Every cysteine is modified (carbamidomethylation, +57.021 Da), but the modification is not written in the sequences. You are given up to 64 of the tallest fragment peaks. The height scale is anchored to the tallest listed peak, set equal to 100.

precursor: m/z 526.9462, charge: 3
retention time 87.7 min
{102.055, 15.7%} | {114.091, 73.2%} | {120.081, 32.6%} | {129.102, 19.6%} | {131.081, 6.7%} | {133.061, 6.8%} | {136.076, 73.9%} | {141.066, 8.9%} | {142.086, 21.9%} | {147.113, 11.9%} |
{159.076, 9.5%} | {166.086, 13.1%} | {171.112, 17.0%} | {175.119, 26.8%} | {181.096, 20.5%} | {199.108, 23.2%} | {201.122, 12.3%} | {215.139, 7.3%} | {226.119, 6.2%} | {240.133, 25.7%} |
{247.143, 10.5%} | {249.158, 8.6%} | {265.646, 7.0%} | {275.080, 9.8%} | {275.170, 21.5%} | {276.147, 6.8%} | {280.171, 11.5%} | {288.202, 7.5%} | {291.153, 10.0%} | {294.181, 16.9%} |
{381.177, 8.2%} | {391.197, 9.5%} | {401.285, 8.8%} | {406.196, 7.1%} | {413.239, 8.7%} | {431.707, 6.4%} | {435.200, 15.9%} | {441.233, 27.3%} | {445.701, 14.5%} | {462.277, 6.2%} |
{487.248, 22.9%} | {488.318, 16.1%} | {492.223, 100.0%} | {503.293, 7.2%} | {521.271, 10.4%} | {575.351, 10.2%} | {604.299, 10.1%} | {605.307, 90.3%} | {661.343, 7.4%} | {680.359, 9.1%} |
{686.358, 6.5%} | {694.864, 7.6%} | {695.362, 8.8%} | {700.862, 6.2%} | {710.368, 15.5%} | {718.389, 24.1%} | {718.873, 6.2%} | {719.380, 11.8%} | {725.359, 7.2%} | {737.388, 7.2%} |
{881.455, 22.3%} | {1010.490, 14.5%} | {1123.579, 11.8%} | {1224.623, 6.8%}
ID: ASVPTIEYLLGCGAK (secure)
Molecular formula: C70H115N17O22S
Precursor mass error: +2.8 ppm
Explained intensity: 58%
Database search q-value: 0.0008
Protein: Phosphoglycerate kinase (AXG93_1543s1030, A0A176VXE6)
Protein's organism: Marchantia polymorpha
Residues whose order the peaks leave open: A1-S2, G13-A14
Peaks accounted for:
{102.055, 15.7%} imm(E) | {114.091, 73.2%} unknown | {120.081, 32.6%} unknown | {129.102, 19.6%} y(1)-H2O | {131.081, 6.7%} a(2) | {133.061, 6.8%} unknown | {136.076, 73.9%} imm(Y) | {141.066, 8.9%} b(2)-H2O | {142.086, 21.9%} unknown | {147.113, 11.9%} y(1) |
{159.076, 9.5%} b(2) | {166.086, 13.1%} unknown | {171.112, 17.0%} int(LG) | {175.119, 26.8%} unknown | {181.096, 20.5%} int(PT-H2O) | {199.108, 23.2%} int(PT) | {201.122, 12.3%} y(2)-NH3 | {215.139, 7.3%} int(TI) | {226.119, 6.2%} unknown | {240.133, 25.7%} b(3)-H2O |
{247.143, 10.5%} unknown | {249.158, 8.6%} unknown | {265.646, 7.0%} unknown | {275.080, 9.8%} int(GCG) | {275.170, 21.5%} y(3) | {276.147, 6.8%} unknown | {280.171, 11.5%} unknown | {288.202, 7.5%} unknown | {291.153, 10.0%} unknown | {294.181, 16.9%} unknown |
{381.177, 8.2%} unknown | {391.197, 9.5%} unknown | {401.285, 8.8%} unknown | {406.196, 7.1%} int(IEY) | {413.239, 8.7%} unknown | {431.707, 6.4%} unknown | {435.200, 15.9%} y(4) | {441.233, 27.3%} y(8)++ | {445.701, 14.5%} unknown | {462.277, 6.2%} unknown |
{487.248, 22.9%} unknown | {488.318, 16.1%} unknown | {492.223, 100.0%} y(5) | {503.293, 7.2%} unknown | {521.271, 10.4%} parent-NH3+++ | {575.351, 10.2%} unknown | {604.299, 10.1%} y(11)-NH3++ | {605.307, 90.3%} y(6) | {661.343, 7.4%} y(12)++ | {680.359, 9.1%} b(7)-H2O |
{686.358, 6.5%} unknown | {694.864, 7.6%} unknown | {695.362, 8.8%} unknown | {700.862, 6.2%} unknown | {710.368, 15.5%} unknown | {718.389, 24.1%} y(7) | {718.873, 6.2%} unknown | {719.380, 11.8%} unknown | {725.359, 7.2%} unknown | {737.388, 7.2%} unknown |
{881.455, 22.3%} y(8) | {1010.490, 14.5%} y(9) | {1123.579, 11.8%} y(10) | {1224.623, 6.8%} y(11)

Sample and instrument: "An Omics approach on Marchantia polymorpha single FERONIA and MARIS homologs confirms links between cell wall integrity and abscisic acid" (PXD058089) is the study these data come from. This sample is of Marchantia polymorpha origin. Digested with trypsin. Instrument = Q Exactive Plus; fragmentation = HCD.